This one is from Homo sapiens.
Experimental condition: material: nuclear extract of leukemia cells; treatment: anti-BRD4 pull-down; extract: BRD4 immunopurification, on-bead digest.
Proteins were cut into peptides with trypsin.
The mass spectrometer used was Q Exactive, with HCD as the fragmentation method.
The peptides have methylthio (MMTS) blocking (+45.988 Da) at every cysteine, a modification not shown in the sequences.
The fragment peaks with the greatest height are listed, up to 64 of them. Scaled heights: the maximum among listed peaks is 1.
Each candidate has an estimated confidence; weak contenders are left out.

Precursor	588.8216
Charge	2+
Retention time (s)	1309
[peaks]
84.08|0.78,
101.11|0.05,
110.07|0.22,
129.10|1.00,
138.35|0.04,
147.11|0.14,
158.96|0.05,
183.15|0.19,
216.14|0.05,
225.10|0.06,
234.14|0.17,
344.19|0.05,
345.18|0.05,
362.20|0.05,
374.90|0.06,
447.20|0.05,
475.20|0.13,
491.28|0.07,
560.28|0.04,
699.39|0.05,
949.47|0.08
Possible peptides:
1. KVSYSHIQSK | 99%
Mods: none
Elemental formula: C52H85N15O16
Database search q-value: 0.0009
Protein: Microtubule-associated protein 4 (MAP4, P27816)
Residues: 998-1007
Order taken from the database: K1-V2, S3-I7
Peak labels: {"129.10": "y1-H2O", "84.08": "immonium K-NH3", "110.07": "immonium H", "234.14": "y2", "147.11": "y1", "475.20": "internal SYSH", "949.47": "y8", "344.19": "y3-H2O", "101.11": "a1", "362.20": "y3", "216.14": "y2-H2O", "345.18": "y3-NH3"}